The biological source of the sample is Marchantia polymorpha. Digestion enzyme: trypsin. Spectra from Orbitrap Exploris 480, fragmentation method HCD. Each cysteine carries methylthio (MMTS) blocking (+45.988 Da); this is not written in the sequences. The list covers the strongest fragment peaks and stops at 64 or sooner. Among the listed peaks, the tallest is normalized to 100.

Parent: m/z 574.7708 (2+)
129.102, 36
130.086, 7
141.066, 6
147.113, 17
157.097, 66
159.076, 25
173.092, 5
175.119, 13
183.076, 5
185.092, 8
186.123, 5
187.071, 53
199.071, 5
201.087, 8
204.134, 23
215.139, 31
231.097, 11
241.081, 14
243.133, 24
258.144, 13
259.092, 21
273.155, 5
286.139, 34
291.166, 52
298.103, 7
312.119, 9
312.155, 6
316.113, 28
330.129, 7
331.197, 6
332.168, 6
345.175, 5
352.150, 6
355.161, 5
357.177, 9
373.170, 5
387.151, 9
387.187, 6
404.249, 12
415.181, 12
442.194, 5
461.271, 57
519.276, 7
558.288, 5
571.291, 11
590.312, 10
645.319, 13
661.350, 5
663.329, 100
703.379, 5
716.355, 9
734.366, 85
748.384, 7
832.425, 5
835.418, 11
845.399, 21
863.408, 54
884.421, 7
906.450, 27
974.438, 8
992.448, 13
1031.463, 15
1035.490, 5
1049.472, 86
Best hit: VGEEASN(deam)GLSGK - 90%
PTMs: deamidation on N7 | Molecular formula: C46H77N13O21 | Precursor error: -7.5 ppm | Intensity explained: 81% | Backbone bonds with an ion: 10 of 11 | Source protein: PX domain-containing protein (AXG93_115s1410, A0A176W754) | Neutral mass: 1147.527 Da
Peak identities:
129.102, 36 "a2"
130.086, 7 "y1-NH3"
141.066, 6 "int. AS-H2O"
147.113, 17 "y1"
157.097, 66 "b2"
159.076, 25 "int. AS"
173.092, 5 "int. EA-CO"
175.119, 13 "n/a"
183.076, 5 "int. EA-H2O"
185.092, 8 "n/a"
186.123, 5 "y2-H2O"
187.071, 53 "int. GE"
199.071, 5 "n/a"
201.087, 8 "int. EA"
204.134, 23 "y2"
215.139, 31 "n/a"
231.097, 11 "int. EE-CO"
241.081, 14 "int. EE-H2O"
243.133, 24 "n/a"
258.144, 13 "a3"
259.092, 21 "int. EE"
273.155, 5 "y3-H2O"
286.139, 34 "b3"
291.166, 52 "y3"
298.103, 7 "int. GEE-H2O"
312.119, 9 "int. EEA-H2O"
312.155, 6 "n/a"
316.113, 28 "int. GEE"
330.129, 7 "int. EEA"
331.197, 6 "n/a"
332.168, 6 "y7^2"
345.175, 5 "n/a"
352.150, 6 "n/a"
355.161, 5 "n/a"
357.177, 9 "n/a"
373.170, 5 "int. SN(deam)GL"
387.151, 9 "int. GEEA"
387.187, 6 "a4"
404.249, 12 "y4"
415.181, 12 "b4"
442.194, 5 "n/a"
461.271, 57 "y5"
519.276, 7 "n/a"
558.288, 5 "y6-H2O"
571.291, 11 "n/a"
590.312, 10 "n/a"
645.319, 13 "y7-H2O"
661.350, 5 "n/a"
663.329, 100 "y7"
703.379, 5 "n/a"
716.355, 9 "y8-H2O"
734.366, 85 "y8"
748.384, 7 "n/a"
832.425, 5 "n/a"
835.418, 11 "n/a"
845.399, 21 "y9-H2O"
863.408, 54 "y9"
884.421, 7 "n/a"
906.450, 27 "n/a"
974.438, 8 "y10-H2O"
992.448, 13 "y10"
1031.463, 15 "y11-H2O"
1035.490, 5 "n/a"
1049.472, 86 "y11"